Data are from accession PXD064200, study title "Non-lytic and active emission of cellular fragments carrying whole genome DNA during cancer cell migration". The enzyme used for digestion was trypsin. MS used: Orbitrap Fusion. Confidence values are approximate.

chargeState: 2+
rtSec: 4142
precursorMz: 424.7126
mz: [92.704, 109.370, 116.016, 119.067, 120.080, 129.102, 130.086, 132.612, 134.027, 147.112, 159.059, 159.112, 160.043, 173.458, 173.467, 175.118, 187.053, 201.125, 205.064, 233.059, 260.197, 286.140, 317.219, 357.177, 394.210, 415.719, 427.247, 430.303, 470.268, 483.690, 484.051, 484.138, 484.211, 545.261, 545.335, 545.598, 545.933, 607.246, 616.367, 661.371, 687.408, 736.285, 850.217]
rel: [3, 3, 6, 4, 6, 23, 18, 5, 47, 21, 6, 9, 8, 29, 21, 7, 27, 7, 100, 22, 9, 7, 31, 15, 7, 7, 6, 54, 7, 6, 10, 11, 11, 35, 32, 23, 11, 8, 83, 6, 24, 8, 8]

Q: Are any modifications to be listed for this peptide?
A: Yes, the peptide bears carboxymethylation on C1.

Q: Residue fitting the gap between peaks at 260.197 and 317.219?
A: The interval measures 57.022 and matches glycine (G), residue mass 57.021.

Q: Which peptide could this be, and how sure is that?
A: C(cm)AADLGLK
Estimated confidence: 99%

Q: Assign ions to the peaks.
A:
129.102  y1-H2O
130.086  y1-NH3
134.027  a1
147.112  y1
205.064  a2
233.059  b2
260.197  y2
286.140  int. DLG
317.219  y3
357.177  int. ADLG
430.303  y4
545.335  y5
616.367  y6
687.408  y7